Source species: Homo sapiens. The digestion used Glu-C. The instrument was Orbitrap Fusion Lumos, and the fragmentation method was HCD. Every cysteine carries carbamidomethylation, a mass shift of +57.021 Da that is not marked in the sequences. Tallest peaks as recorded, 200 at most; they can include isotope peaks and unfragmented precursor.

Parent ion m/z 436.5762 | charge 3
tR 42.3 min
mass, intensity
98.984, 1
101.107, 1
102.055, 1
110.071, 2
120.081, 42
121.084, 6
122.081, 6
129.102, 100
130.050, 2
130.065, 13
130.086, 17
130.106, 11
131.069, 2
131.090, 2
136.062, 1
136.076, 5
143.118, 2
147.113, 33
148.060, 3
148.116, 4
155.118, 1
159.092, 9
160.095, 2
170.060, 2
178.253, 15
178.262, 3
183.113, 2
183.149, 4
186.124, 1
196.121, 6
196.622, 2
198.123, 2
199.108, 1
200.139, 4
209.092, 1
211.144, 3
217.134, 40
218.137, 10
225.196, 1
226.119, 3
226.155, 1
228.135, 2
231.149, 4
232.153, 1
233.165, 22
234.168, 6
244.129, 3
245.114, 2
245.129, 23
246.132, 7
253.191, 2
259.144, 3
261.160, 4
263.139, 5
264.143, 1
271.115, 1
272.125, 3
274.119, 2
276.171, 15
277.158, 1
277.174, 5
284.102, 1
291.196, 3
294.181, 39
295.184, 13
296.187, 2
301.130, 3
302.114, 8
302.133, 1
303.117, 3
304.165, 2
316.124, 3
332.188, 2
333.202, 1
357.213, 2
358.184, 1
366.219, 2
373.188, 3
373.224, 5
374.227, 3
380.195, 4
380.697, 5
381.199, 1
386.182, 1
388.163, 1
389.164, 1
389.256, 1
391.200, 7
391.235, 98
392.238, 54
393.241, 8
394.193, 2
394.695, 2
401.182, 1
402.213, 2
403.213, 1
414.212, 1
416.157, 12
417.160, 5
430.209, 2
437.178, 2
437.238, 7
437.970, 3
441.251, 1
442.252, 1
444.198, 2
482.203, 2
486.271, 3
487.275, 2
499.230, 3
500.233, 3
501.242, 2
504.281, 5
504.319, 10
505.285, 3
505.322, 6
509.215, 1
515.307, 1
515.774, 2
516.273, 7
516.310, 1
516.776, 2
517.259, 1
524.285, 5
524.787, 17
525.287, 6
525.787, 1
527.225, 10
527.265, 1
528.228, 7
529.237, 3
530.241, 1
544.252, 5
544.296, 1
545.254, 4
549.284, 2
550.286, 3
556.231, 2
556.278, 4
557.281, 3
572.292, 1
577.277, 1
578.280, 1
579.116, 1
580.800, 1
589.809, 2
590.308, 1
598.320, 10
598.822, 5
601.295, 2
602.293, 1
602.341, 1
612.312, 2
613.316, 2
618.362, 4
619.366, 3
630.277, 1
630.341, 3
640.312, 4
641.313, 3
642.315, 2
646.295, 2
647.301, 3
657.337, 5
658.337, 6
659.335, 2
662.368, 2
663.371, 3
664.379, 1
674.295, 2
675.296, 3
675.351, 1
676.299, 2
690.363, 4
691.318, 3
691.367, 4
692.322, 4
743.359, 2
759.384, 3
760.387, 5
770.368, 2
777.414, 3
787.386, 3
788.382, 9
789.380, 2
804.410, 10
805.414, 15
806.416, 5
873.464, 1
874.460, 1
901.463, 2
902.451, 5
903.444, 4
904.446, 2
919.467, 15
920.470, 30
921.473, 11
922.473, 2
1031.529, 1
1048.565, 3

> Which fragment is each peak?
101.107 (K immonium) | 120.081 (F immonium) | 121.084 (F immonium iso1) | 129.102 (y1-H2O) | 130.086 (y1-NH3) | 131.090 (y1-NH3 iso1) | 147.113 (y1) | 148.116 (y1 iso1) | 159.092 (W immonium) | 160.095 (W immonium iso1) | 186.124 (b3-H2O++) | 196.121 (y3++) | 196.622 (y3++ iso1) | 233.165 (a2) | 234.168 (a2 iso1) | 244.129 (b4-NH3++) | 261.160 (b2) | 276.171 (y2-H2O) | 277.158 (y2-NH3) | 277.174 (y2-H2O iso1) | 294.181 (y2) | 295.184 (y2 iso1) | 296.187 (y2 iso2) | 373.224 (y3-H2O) | 374.227 (y3-H2O iso1) | 389.256 (b3) | 391.200 (int(FKD)) | 391.235 (y3) | 392.238 (y3 iso1) | 393.241 (y3 iso2) | 394.193 (b6-NH3++) | 414.212 (int(WNI)) | 416.157 (int(DWN)) | 417.160 (int(DWN) iso1) | 430.209 (int(KDW)) | 486.271 (b4-H2O) | 487.275 (b4-H2O iso1) | 504.281 (b4) | 504.319 (y4) | 505.285 (b4 iso1) | 505.322 (y4 iso1) | 515.774 (y8-NH3++) | 524.285 (y8++) | 529.237 (int(DWNI)) | 530.241 (int(DWNI) iso1) | 544.252 (int(KDWN)) | 577.277 (int(FKDW)) | 618.362 (y5) | 619.366 (y5 iso1) | 662.368 (a5) | 690.363 (b5) | 804.410 (b6) | 901.463 (y7-H2O) | 919.467 (y7)

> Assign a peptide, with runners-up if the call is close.
- LFKDWNIPFK: 0.99

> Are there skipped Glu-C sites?
None were missed.